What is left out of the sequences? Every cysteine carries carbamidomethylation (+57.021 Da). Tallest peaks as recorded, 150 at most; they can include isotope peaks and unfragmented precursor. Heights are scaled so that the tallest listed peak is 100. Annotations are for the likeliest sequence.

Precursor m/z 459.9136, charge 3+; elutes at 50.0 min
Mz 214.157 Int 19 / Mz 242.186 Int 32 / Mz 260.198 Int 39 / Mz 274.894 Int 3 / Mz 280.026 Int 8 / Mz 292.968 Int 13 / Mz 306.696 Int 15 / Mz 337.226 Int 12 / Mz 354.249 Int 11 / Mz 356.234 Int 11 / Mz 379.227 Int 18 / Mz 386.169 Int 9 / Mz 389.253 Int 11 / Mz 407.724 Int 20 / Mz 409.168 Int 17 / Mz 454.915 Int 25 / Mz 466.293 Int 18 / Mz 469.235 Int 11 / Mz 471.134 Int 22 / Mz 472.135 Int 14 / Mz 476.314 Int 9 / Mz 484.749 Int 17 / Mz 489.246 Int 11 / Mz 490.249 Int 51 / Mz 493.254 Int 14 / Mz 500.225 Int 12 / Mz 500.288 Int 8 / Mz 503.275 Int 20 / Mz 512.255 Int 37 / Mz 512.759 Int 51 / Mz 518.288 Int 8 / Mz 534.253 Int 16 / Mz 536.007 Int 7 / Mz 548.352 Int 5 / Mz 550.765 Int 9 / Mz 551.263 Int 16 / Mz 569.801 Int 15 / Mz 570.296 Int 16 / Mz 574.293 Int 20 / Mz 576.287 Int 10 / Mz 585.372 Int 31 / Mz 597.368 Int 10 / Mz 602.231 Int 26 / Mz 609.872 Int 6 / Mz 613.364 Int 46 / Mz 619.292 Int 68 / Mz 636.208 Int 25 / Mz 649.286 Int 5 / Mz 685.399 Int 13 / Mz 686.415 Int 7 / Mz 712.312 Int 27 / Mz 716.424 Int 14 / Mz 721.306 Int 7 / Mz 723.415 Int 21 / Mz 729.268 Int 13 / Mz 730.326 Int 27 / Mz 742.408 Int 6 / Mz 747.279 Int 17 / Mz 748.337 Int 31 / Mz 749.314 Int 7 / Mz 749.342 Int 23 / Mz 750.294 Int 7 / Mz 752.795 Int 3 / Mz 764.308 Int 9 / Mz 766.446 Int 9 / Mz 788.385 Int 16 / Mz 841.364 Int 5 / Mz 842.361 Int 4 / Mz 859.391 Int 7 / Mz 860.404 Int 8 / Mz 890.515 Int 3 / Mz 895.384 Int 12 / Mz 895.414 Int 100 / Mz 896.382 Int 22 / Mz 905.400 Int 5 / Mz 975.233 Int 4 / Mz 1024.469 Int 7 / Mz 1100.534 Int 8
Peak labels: y2 (260.198), y4 (490.249), y5 (619.292), y6 (748.337), y7 (895.414), y8²⁺ (512.255), y2-H2O (242.186), y6-H2O (730.326), b3-H2O (337.226), b5-NH3 (613.364), b5-H2O²⁺ (306.696), b6-NH3 (742.408), b8-H2O²⁺ (493.254), b9-H2O (1100.534), b9-H2O²⁺ (550.765), b9-NH3²⁺ (551.263), a2 (214.157), internal LKF (389.253), internal KFEE (534.253), y6 iso1 (749.342)
Proposed sequence: QILKFEEDDLK (confident)
Chemical formula: C62H100N14O21
Calculated monoisotopic mass: 1376.7187 Da
Error: +0.2 ppm
Explained intensity: 43%
Backbone bonds with an ion: 6 of 10
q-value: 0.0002
Protein match: Outer membrane protein beta-barrel domain-containing protein (SAMN05444388_101116, A0A1M5FVW5)
Species: Flavobacterium johnsoniae
Order taken from the database: Q1-L3, L10-K11

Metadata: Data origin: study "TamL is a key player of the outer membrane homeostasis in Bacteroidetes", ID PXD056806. organism=Flavobacterium johnsoniae. Sample details: medium: CYE medium. Digestion enzyme: trypsin. Acquisition instrument: timsTOF Pro.